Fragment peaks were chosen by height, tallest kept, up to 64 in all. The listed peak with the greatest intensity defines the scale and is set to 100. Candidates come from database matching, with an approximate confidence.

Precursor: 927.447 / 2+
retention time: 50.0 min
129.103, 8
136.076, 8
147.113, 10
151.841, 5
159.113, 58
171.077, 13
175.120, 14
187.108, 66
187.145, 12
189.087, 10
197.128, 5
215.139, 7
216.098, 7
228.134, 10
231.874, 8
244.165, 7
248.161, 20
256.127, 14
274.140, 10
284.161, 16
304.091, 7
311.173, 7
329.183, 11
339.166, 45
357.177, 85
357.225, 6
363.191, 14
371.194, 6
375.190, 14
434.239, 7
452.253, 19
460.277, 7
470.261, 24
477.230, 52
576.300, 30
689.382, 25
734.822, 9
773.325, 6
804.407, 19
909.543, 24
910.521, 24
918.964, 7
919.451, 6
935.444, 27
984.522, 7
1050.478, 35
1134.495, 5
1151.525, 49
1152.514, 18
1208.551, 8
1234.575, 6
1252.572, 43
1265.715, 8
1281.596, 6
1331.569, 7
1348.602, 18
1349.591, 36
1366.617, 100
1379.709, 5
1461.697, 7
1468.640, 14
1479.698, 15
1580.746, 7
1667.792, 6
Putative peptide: SVSTINTTDMDLVNDTK
Certainty: 0.99
Modifications: none | Share of listed intensity explained: 75% | Bond coverage: 15 of 16
Matched peaks:
* 129.103 = y1-18
* 147.113 = y1
* 159.113 = a2
* 171.077 = internal ST-18
* 187.108 = b2
* 187.145 = internal TI-28
* 189.087 = internal ST
* 197.128 = internal TI-18
* 215.139 = internal TI
* 216.098 = internal NT
* 228.134 = internal IN
* 248.161 = y2
* 256.127 = b3-18
* 274.140 = b3
* 311.173 = internal TIN-18
* 329.183 = internal TIN
* 357.177 = b4-18
* 363.191 = y3
* 375.190 = b4
* 470.261 = b5-18
* 477.230 = y4
* 576.300 = y5
* 689.382 = y6
* 804.407 = b8
* 935.444 = y8
* 1050.478 = b10
* 1134.495 = y10-17
* 1151.525 = y10
* 1234.575 = y11-18
* 1252.572 = y11
* 1348.602 = y12-18
* 1349.591 = y12-17
* 1366.617 = y12
* 1461.697 = y13-18
* 1479.698 = y13
* 1580.746 = y14
* 1667.792 = y15

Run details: The analysed material came from Maribacter sp. MAR_2009_72. Recorded for this sample: strain: MAR_2009_72 (DSM 29384); material: cells; medium: HaHa_100V with 0.3 g/L casamino acids; treatment: galactose; dose: 2 g/L; time: harvest at OD600 0.25. The peptides result from digestion with trypsin. Data were collected with HCD fragmentation on Q Exactive HF.